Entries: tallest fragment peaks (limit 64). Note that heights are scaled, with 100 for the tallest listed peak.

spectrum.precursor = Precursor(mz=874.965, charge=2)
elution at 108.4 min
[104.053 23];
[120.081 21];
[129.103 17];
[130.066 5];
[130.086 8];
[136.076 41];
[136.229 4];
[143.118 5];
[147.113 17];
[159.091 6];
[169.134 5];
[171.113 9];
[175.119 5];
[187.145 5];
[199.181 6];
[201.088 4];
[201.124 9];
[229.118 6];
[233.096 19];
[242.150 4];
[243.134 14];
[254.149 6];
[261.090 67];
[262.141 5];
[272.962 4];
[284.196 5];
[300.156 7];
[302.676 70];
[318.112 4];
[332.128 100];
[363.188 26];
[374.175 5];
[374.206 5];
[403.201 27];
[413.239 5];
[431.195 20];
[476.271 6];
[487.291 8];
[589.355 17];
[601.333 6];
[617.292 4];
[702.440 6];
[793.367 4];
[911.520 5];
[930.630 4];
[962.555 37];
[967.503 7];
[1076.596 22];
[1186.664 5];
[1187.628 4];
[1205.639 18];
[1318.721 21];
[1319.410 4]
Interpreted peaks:
ion	m/z
y1	147.113
y2	262.141
y3	363.188
y4	476.271
y5	589.355
y6	702.440
y8	962.555
y9	1076.596
y10	1205.639
y11	1318.721
b2	261.090
b3	332.128
b4	431.195
y1-H2O	129.103
y1-NH3	130.086
y10-H2O	1187.628
a2	233.096
a4	403.201
internal-AV-CO	143.118
internal-AV	171.113
internal-EA	201.088
internal-LE	243.134
internal-AVL	284.196
internal-EAV	300.156
internal-PYI	374.206
internal-EAVL	413.239
internal-PYIL	487.291
M immonium	104.053
Y immonium	136.076
Match: MEAVLENPYILLTDK (0.99)
PTMs: none; Chemical formula: C79H129N17O25S; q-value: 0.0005; Measured neutral mass: 1747.915 Da; Order not shown by the fragments: M1-E2, P8-Y9

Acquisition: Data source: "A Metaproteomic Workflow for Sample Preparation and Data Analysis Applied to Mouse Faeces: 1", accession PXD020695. Digested with trypsin. MS2 spectra: HCD, acquired on Q Exactive HF.